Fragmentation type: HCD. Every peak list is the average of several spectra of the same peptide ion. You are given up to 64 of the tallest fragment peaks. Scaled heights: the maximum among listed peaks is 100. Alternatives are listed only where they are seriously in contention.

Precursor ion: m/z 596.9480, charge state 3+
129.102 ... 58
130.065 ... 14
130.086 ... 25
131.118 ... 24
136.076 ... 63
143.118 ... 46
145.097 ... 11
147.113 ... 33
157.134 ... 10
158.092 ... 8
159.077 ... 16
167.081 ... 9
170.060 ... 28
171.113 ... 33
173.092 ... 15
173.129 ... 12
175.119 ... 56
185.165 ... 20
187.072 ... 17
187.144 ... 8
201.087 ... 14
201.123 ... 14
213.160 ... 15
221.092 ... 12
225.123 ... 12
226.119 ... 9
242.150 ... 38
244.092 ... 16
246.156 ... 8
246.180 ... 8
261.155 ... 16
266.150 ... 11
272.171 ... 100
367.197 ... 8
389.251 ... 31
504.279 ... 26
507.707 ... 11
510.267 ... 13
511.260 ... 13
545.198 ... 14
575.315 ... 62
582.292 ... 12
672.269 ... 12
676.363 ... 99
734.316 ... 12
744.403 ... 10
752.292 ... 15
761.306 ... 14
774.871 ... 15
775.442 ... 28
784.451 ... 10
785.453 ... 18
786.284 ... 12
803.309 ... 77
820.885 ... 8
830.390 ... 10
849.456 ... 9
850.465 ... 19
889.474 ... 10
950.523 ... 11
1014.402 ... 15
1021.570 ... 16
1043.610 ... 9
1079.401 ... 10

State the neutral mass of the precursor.
Result 1787.822 Da; calc: (m/z − 1.00728) × 3.

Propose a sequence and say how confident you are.
* MGGDRDGNPNVTADITR, 99%

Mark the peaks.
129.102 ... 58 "?"
130.065 ... 14 "?"
130.086 ... 25 "?"
131.118 ... 24 "?"
136.076 ... 63 "?"
143.118 ... 46 "?"
145.097 ... 11 "?"
147.113 ... 33 "?"
157.134 ... 10 "?"
158.092 ... 8 "y1-NH3"
159.077 ... 16 "?"
167.081 ... 9 "?"
170.060 ... 28 "?"
171.113 ... 33 "?"
173.092 ... 15 "?"
173.129 ... 12 "?"
175.119 ... 56 "y1"
185.165 ... 20 "?"
187.072 ... 17 "?"
187.144 ... 8 "?"
201.087 ... 14 "?"
201.123 ... 14 "?"
213.160 ... 15 "?"
221.092 ... 12 "?"
225.123 ... 12 "?"
226.119 ... 9 "?"
242.150 ... 38 "?"
244.092 ... 16 "?"
246.156 ... 8 "?"
246.180 ... 8 "?"
261.155 ... 16 "?"
266.150 ... 11 "?"
272.171 ... 100 "?"
367.197 ... 8 "?"
389.251 ... 31 "y3"
504.279 ... 26 "y4"
507.707 ... 11 "b10++"
510.267 ... 13 "?"
511.260 ... 13 "?"
545.198 ... 14 "?"
575.315 ... 62 "y5"
582.292 ... 12 "?"
672.269 ... 12 "?"
676.363 ... 99 "y6"
734.316 ... 12 "?"
744.403 ... 10 "?"
752.292 ... 15 "?"
761.306 ... 14 "?"
774.871 ... 15 "?"
775.442 ... 28 "?"
784.451 ... 10 "?"
785.453 ... 18 "?"
786.284 ... 12 "b8-NH3"
803.309 ... 77 "b8"
820.885 ... 8 "y16-NH3++"
830.390 ... 10 "?"
849.456 ... 9 "?"
850.465 ... 19 "?"
889.474 ... 10 "y8"
950.523 ... 11 "?"
1014.402 ... 15 "b10"
1021.570 ... 16 "?"
1043.610 ... 9 "?"
1079.401 ... 10 "?"

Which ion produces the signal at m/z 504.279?
Ion y4 is the peak at m/z 504.279: the last 4 residues (DITR), charge 1+.